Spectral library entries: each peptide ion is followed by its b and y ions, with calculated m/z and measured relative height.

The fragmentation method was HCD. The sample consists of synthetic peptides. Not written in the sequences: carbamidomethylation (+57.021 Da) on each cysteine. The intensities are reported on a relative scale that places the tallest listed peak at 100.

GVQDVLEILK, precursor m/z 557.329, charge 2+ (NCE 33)
147.11 | 58.8 "y1"
157.10 | 68.5 "b2"
260.20 | 82.0 "y2"
285.16 | 20.7 "b3"
308.21 | 3.6 "y5^2+"
357.74 | 4.2 "y6^2+"
373.28 | 67.0 "y3"
400.18 | 25.0 "b4"
479.28 | 9.0 "y8^2+"
499.25 | 10.7 "b5"
502.32 | 64.3 "y4"
615.41 | 100.0 "y5"
714.48 | 43.2 "y6"
741.38 | 2.5 "b7"
829.50 | 95.4 "y7"
854.46 | 2.5 "b8"
957.56 | 57.2 "y8"

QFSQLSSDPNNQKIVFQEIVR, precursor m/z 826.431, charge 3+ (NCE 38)
175.12 | 70.1 "y1"
274.19 | 7.4 "y2"
276.13 | 31.6 "b2"
363.17 | 21.0 "b3"
387.27 | 16.7 "y3"
516.31 | 11.8 "y4"
644.37 | 25.8 "y5"
791.44 | 55.8 "y6"
792.95 | 50.2 "y13^2+"
850.46 | 7.9 "y14^2+"
890.51 | 100.0 "y7"
1003.59 | 89.8 "y8"
1131.69 | 44.3 "y9"

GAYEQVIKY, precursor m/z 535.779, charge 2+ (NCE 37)
129.07 | 19.7 "b2"
182.08 | 21.7 "y1"
292.13 | 17.1 "b3"
310.18 | 100.0 "y2"
421.17 | 57.7 "b4"
423.26 | 23.9 "y3"
522.33 | 9.5 "y4"
549.23 | 6.1 "b5"
648.30 | 8.8 "b6"
650.39 | 15.7 "y5"
779.43 | 20.1 "y6"
942.49 | 8.6 "y7"

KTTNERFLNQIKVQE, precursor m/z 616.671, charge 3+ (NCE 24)
148.06 | 23.2 "y1"
230.15 | 6.2 "b2"
276.12 | 14.4 "y2"
375.19 | 5.6 "y3"
439.23 | 2.0 "b7^2+"
495.77 | 3.8 "b8^2+"
503.28 | 7.8 "y4"
552.79 | 4.8 "b9^2+"
616.82 | 64.6 "b10^2+"
637.86 | 3.4 "y10^2+"
673.36 | 36.1 "b11^2+"
702.39 | 3.6 "y11^2+"
737.41 | 18.2 "b12^2+"
744.43 | 3.5 "y6"
759.41 | 11.0 "y12^2+"
786.95 | 31.1 "b13^2+"
809.93 | 51.5 "y13^2+"
850.98 | 8.0 "b14^2+"
858.47 | 5.0 "y7"
860.45 | 100.0 "y14^2+"

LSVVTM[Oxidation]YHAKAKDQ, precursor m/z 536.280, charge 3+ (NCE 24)
147.08 | 2.4 "y1"
201.12 | 29.0 "b2"
262.10 | 2.1 "y2"
300.19 | 8.0 "b3"
330.69 | 0.5 "y6^2+"
390.20 | 1.4 "y3"
399.22 | 0.4 "y7^2+"
399.26 | 3.3 "b4"
461.24 | 1.4 "y4"
474.24 | 0.8 "b8^2+"
480.75 | 2.4 "y8^2+"
554.27 | 7.3 "y9^2+"
573.80 | 1.1 "b10^2+"
589.33 | 1.2 "y5"
604.79 | 66.1 "y10^2+"
647.34 | 0.4 "b6"
654.32 | 96.4 "y11^2+"
660.37 | 2.6 "y6"
703.86 | 100.0 "y12^2+"
730.88 | 0.7 "b13^2+"
747.37 | 80.1 "y13^2+"
797.43 | 1.4 "y7"
960.49 | 1.0 "y8"
1208.57 | 0.7 "y10"

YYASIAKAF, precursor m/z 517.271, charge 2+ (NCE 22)
166.09 | 8.5 "y1"
237.12 | 5.1 "y2"
275.17 | 0.1 "y5^2+"
318.69 | 0.2 "y6^2+"
327.13 | 65.9 "b2"
354.21 | 1.1 "y7^2+"
365.22 | 6.3 "y3"
398.17 | 20.3 "b3"
434.73 | 2.6 "b8^2+"
435.74 | 3.5 "y8^2+"
436.26 | 19.2 "y4"
485.20 | 4.8 "b4"
549.34 | 10.9 "y5"
598.29 | 2.5 "b5"
636.37 | 32.9 "y6"
669.32 | 1.7 "b6"
707.41 | 100.0 "y7"
797.42 | 1.9 "b7"
868.46 | 6.4 "b8"
870.47 | 9.9 "y8"

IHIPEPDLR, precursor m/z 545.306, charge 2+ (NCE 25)
175.12 | 0.8 "y1"
251.15 | 53.3 "b2"
288.20 | 19.5 "y2"
363.69 | 0.6 "y6^2+"
364.23 | 66.6 "b3"
420.23 | 1.7 "y7^2+"
488.76 | 8.9 "y8^2+"
500.28 | 3.8 "y4"
590.33 | 0.9 "b5"
629.33 | 0.7 "y5"
726.38 | 100.0 "y6"
802.41 | 7.6 "b7"
839.46 | 33.4 "y7"